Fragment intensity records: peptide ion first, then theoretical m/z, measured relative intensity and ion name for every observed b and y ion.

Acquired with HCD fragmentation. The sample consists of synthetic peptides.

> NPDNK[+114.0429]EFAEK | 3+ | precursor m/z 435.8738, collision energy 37
(147.113, 0.74) <y1>
(174.100, 0.02) <y3²⁺>
(212.103, 0.07) <b2>
(247.634, 0.06) <y4²⁺>
(276.155, 0.50) <y2>
(312.155, 0.02) <y5²⁺>
(327.130, 0.18) <b3>
(347.193, 0.98) <y3>
(433.224, 0.04) <y6²⁺>
(441.173, 0.07) <b4>
(494.261, 1.00) <y4>
(515.733, 0.01) <b8²⁺>
(596.286, 0.02) <y9²⁺>
(623.304, 0.34) <y5>
(865.441, 0.04) <y6>
(979.484, 0.01) <y7>
(1094.511, 0.02) <y8>

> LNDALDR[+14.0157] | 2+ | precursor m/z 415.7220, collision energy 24
(189.135, 0.12) <y1>
(228.134, 0.31) <b2>
(304.162, 0.20) <y2>
(343.161, 0.13) <b3>
(359.180, 0.03) <y6²⁺>
(414.198, 0.03) <b4>
(417.246, 0.48) <y3>
(488.283, 0.32) <y4>
(603.310, 1.00) <y5>
(717.353, 0.69) <y6>

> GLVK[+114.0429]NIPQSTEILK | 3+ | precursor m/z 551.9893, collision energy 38
(147.113, 0.24) <y1>
(171.113, 0.27) <b2>
(260.197, 0.26) <y2>
(270.181, 0.07) <b3>
(373.281, 0.13) <y3>
(458.261, 0.46) <y8²⁺>
(502.324, 0.11) <y4>
(512.319, 0.13) <b4>
(603.371, 0.13) <y5>
(626.362, 0.21) <b5>
(690.403, 0.62) <y6>
(739.446, 0.15) <b6>
(742.428, 0.02) <y12²⁺>
(818.462, 0.27) <y7>
(836.499, 0.01) <b7>
(915.515, 1.00) <y8>
(1028.599, 0.05) <y9>
(1142.642, 0.07) <y10>

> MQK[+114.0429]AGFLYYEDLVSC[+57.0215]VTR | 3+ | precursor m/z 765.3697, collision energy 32
(175.119, 0.12) <y1>
(260.106, 0.08) <b2>
(276.167, 0.08) <y2>
(375.235, 0.05) <y3>
(502.244, 0.08) <b3>
(527.263, 0.04) <b8²⁺>
(535.266, 0.20) <y4>
(573.281, 0.06) <b4>
(622.298, 1.00) <y5>
(630.303, 0.03) <b5>
(721.366, 0.74) <y6>
(730.829, 0.04) <b11²⁺>
(759.369, 0.03) <y12²⁺>
(777.371, 0.11) <b6>
(834.450, 0.33) <y7>
(890.455, 0.23) <b7>
(949.477, 0.55) <y8>
(1053.519, 0.24) <b8>
(1060.495, 0.07) <b17²⁺>
(1078.520, 0.37) <y9>
(1216.582, 0.04) <b9>
(1241.583, 0.21) <y10>
(1404.646, 0.07) <y11>
(1460.651, 0.04) <b11>

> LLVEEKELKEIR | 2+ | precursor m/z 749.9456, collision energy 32
(175.119, 0.26) <y1>
(227.175, 0.95) <b2>
(288.203, 0.58) <y2>
(326.244, 0.15) <b3>
(417.246, 0.18) <y3>
(455.286, 0.08) <b4>
(458.285, 0.06) <y7²⁺>
(522.806, 0.14) <y8²⁺>
(545.341, 0.17) <y4>
(584.329, 0.06) <b5>
(587.327, 0.32) <y9²⁺>
(636.862, 1.00) <y10²⁺>
(658.425, 0.35) <y5>
(693.404, 0.34) <y11²⁺>
(787.467, 0.59) <y6>
(841.467, 0.13) <b7>
(915.562, 0.55) <y7>
(954.551, 0.07) <b8>
(1044.605, 0.53) <y8>
(1173.647, 0.83) <y9>
(1211.688, 0.06) <b10>
(1272.716, 0.50) <y10>

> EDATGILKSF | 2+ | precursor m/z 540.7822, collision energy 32
(166.086, 1.00) <y1>
(245.077, 0.66) <b2>
(253.118, 0.46) <y2>
(316.114, 0.14) <b3>
(381.213, 0.87) <y3>
(494.297, 0.64) <y4>
(607.381, 0.12) <y5>
(664.403, 0.87) <y6>
(765.451, 0.39) <y7>
(836.488, 0.22) <y8>
(915.478, 0.09) <b9>

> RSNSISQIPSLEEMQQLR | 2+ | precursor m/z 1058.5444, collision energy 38
(175.119, 0.70) <y1>
(244.140, 0.04) <b2>
(288.203, 0.14) <y2>
(416.262, 0.07) <y3>
(445.215, 0.13) <b4>
(544.320, 0.08) <y4>
(558.299, 0.14) <b5>
(615.811, 0.05) <y10²⁺>
(645.331, 0.13) <b6>
(675.361, 0.39) <y5>
(773.390, 0.40) <b7>
(804.403, 0.24) <y6>
(886.474, 0.69) <b8>
(933.446, 0.04) <y7>
(1070.559, 0.08) <b10>
(1133.562, 0.04) <y9>
(1183.643, 0.06) <b11>
(1230.615, 1.00) <y10>
(1312.686, 0.17) <b12>
(1343.699, 0.16) <y11>
(1441.728, 0.17) <b13>
(1471.757, 0.06) <y12>
(1558.789, 0.12) <y13>
(1572.769, 0.05) <b14>

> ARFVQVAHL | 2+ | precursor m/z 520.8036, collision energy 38
(228.146, 0.05) <b2>
(269.161, 0.59) <y2>
(301.674, 0.14) <b5²⁺>
(340.198, 0.10) <y3>
(351.208, 0.03) <b6²⁺>
(375.214, 0.06) <b3>
(386.727, 0.01) <b7²⁺>
(439.266, 0.02) <y4>
(455.256, 0.05) <b8²⁺>
(474.282, 0.14) <b4>
(567.325, 0.01) <y5>
(602.341, 0.50) <b5>
(666.393, 0.02) <y6>
(701.409, 0.47) <b6>
(772.446, 1.00) <b7>
(813.462, 0.02) <y7>
(909.505, 0.02) <b8>